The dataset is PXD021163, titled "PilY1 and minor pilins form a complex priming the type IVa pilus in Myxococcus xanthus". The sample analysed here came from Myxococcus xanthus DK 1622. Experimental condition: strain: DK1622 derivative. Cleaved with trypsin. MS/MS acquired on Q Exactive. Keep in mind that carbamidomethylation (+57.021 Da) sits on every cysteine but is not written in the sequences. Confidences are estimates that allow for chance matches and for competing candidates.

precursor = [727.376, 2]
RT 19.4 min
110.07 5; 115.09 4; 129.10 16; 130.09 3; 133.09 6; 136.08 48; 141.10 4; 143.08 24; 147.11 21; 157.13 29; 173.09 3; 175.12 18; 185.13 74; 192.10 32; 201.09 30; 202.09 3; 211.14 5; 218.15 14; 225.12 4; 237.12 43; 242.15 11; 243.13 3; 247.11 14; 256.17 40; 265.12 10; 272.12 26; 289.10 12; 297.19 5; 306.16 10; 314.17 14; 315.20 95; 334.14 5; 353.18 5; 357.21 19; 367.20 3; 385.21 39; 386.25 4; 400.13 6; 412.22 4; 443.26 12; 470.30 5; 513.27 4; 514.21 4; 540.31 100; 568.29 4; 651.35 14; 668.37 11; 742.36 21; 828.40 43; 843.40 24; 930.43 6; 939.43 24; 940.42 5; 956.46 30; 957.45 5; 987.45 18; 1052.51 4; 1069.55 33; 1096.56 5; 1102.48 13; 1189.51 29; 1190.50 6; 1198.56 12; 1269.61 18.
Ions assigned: 147.11 -> y1+, 218.15 -> y2+, 315.20 -> y3+, 443.26 -> y5+, 540.31 -> y6+, 668.37 -> y7+, 828.40 -> y8+, 956.46 -> y9+, 1069.55 -> y10+, 185.13 -> b2+, 256.17 -> b3+, 385.21 -> b4+, 129.10 -> y1-H2O+, 130.09 -> y1-NH3+, 297.19 -> y3-H2O+, 651.35 -> y7-NH3+, 939.43 -> y9-NH3+, 1052.51 -> y10-NH3+, 367.20 -> b4-H2O+, 157.13 -> a2+, 357.21 -> a4+, 115.09 -> internal AA-CO, 143.08 -> internal AA, 173.09 -> internal AE-CO, 201.09 -> internal AE, 225.12 -> internal EL-H2O, 242.15 -> internal LQ, 243.13 -> internal EL, 272.12 -> internal AAE, 289.10 -> internal QC, 314.17 -> internal AEL, 514.21 -> internal QCQP
Top hit: IAAELQCQPGAPAK
How sure: near certain
Formula: C62H104N18O20S
Monoisotopic mass: 1452.7395 Da
Share of listed intensity explained: 66%
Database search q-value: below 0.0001
Protein's organism: Myxococcus xanthus
Residues whose order the peaks leave open: I1-A2, G10-A11